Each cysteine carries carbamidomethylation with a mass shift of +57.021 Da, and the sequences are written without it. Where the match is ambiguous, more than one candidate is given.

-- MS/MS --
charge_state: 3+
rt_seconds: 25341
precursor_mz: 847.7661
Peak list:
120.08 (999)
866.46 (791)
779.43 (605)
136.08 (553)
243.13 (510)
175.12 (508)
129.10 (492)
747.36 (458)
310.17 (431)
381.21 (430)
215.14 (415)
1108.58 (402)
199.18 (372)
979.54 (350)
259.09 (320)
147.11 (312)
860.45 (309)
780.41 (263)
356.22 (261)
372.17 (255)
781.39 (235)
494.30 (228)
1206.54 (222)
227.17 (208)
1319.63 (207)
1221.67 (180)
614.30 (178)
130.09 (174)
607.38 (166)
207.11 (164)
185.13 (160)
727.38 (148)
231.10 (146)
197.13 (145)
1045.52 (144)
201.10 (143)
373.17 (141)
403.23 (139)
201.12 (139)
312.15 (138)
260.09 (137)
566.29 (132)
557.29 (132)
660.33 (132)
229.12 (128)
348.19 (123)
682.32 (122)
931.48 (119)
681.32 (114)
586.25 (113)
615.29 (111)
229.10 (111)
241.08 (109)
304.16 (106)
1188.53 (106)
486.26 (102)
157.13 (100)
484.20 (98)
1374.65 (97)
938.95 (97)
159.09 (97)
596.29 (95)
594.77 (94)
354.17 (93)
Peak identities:
147.11 → y1
310.17 → y2
381.21 → y3
494.30 → y4
607.38 → y5
779.43 → y7
866.46 → y8
979.54 → y9
1108.58 → y10
1221.67 → y11
615.29 → b5
1206.54 → b10
1319.63 → b11
660.33 → b11++
781.39 → b13++
129.10 → y1-H2O
130.09 → y1-NH3
1188.53 → b10-H2O
594.77 → b10-H2O++
157.13 → int(LA-CO)
185.13 → int(LA)
199.18 → int(LI-CO)
201.12 → int(IS)
215.14 → int(EL-CO)
227.17 → int(LI)
229.12 → int(LD)
243.13 → int(EL)
260.09 → int(SGD)
348.19 → int(SFL)
356.22 → int(LIE)
373.17 → int(ISGD)
120.08 → immonium F
136.08 → immonium Y
159.09 → immonium W
Top candidate: EWNKGELDSFLIEISGDILAYK as its M+1 isotope (prob. 0.85); something else (prob. 0.15)
Theoretical neutral mass: 2539.2846 Da; Precursor neutral mass: 2540.276 Da (M+1 peak)

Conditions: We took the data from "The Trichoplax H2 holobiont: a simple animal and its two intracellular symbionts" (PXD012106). The sample analysed here came from Trichoplax sp. H2. Recorded for this sample: material: whole animals. Digested with trypsin. Run on Q Exactive, fragmented with HCD.